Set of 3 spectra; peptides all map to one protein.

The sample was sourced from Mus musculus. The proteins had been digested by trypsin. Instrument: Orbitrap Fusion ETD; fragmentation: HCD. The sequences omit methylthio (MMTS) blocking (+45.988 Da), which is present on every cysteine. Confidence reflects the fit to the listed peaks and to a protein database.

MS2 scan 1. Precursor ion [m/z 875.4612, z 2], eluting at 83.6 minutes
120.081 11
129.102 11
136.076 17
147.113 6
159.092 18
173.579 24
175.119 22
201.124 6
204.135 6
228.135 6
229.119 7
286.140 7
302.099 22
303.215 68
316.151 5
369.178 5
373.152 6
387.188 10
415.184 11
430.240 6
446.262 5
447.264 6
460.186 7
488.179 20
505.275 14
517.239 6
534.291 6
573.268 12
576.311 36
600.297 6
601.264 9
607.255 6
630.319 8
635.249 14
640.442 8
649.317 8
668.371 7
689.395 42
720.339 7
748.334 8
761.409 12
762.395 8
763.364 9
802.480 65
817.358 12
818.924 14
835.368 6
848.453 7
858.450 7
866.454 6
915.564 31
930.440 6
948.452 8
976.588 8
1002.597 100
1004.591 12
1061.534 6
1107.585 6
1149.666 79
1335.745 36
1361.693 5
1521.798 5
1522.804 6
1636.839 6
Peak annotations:
175.119  y1 +R
303.215  y2 +K
505.275  y4 +SD
576.311  y5 +A
689.395  y6 +L
802.480  y7 +L
915.564  y8 +I
1002.597  y9 +S
1149.666  y10 +F
1335.745  y11 +W
668.371  y11²⁺
1521.798  y13 +GE
761.409  y13²⁺
1636.839  y14 +N[+0.9840]
818.924  y14²⁺
229.119  b2 +IN[+0.9840]
286.140  b3 +G
415.184  b4 +E
601.264  b5 +W
748.334  b6 +F
835.368  b7 +S
948.452  b8 +I
1061.534  b9 +L
817.358  b7-H2O
930.440  b8-H2O
201.124  a2
387.188  a4
573.268  a5
720.339  a6
866.454  precursor-H2O²⁺
302.099  N[+0.9840]GE internal
373.152  GEW internal
488.179  N[+0.9840]GEW internal
120.081  imm F
159.092  imm W
1522.804  y13 isotope
ID: IN[+0.9840]GEWFSILLASDKR
Probability: 99%

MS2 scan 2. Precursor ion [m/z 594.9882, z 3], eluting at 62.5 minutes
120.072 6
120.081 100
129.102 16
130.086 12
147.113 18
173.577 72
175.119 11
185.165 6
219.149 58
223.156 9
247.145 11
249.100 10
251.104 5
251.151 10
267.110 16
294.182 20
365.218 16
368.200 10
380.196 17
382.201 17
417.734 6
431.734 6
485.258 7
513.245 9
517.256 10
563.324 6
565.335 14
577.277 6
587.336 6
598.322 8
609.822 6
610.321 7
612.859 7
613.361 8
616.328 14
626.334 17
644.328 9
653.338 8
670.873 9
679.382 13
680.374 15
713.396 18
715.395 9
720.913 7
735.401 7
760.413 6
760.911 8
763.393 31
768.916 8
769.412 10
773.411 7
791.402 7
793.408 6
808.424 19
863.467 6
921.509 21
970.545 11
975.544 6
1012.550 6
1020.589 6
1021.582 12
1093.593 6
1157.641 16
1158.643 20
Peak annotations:
147.113  y1 +K
294.182  y2 +F
365.218  y3 +A
565.335  y5 +SL
679.382  y6 +N
808.424  y7 +E
921.509  y8 +L
1020.589  y9 +V
1157.641  y10 +H
768.916  y13²⁺ +EHI
247.145  b2 +FV
513.245  b4 +EH
626.334  b5 +I
763.393  b6 +H
382.201  b6²⁺
431.734  b7²⁺ +V
975.544  b8 +L
609.822  b10²⁺ +EN
653.338  b11²⁺ +S
129.102  y1-H2O
130.086  y1-NH3
791.402  y7-NH3
760.413  y13-NH3²⁺
644.328  b11-H2O²⁺
219.149  a2
735.401  a6
223.156  HI-CO internal
249.100  EH-H2O internal
251.151  HI internal
267.110  EH internal
380.196  EHI internal
517.256  EHIH internal
120.081  imm F
610.321  b10²⁺ isotope
760.911  y13-NH3²⁺ isotope
769.412  y13²⁺ isotope
1158.643  y10 isotope
ID: FVEHIHVLENSLAFK
Probability: 99%

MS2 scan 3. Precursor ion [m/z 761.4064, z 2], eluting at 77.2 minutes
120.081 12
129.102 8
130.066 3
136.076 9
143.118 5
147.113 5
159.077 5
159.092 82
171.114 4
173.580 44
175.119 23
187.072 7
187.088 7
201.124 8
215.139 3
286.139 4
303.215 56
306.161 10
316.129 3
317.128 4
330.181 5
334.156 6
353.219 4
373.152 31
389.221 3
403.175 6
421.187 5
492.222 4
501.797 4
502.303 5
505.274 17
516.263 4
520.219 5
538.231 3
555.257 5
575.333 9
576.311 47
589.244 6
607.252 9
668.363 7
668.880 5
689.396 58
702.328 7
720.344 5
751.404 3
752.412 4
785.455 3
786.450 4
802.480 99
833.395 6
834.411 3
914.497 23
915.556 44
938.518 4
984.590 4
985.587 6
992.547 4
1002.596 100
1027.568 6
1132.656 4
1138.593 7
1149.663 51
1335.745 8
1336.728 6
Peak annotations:
175.119  y1 +R
303.215  y2 +K
505.274  y4 +SD
576.311  y5 +A
689.396  y6 +L
802.480  y7 +L
915.556  y8 +I
1002.596  y9 +S
501.797  y9²⁺
1149.663  y10 +F
575.333  y10²⁺
1335.745  y11 +W
187.072  b2 +GE
373.152  b3 +W
520.219  b4 +F
607.252  b5 +S
785.455  y7-NH3
984.590  y9-H2O
589.244  b5-H2O
702.328  b6-H2O
159.077  a2
492.222  a4
201.124  SI internal
306.161  WF-CO internal
316.129  EW internal
334.156  WF internal
403.175  WFS-H2O internal
421.187  WFS internal
120.081  imm F
159.092  imm W
502.303  y9²⁺ isotope
ID: GEWFSILLASDKR
Probability: 99%

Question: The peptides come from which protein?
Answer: Major urinary protein 4 (Mup4, P11590).

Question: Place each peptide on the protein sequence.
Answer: INGEWFSILLASDKR (31-45), GEWFSILLASDKR (33-45), FVEHIHVLENSLAFK (57-71).

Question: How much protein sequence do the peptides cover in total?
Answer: Coverage 17% (30/178 residues).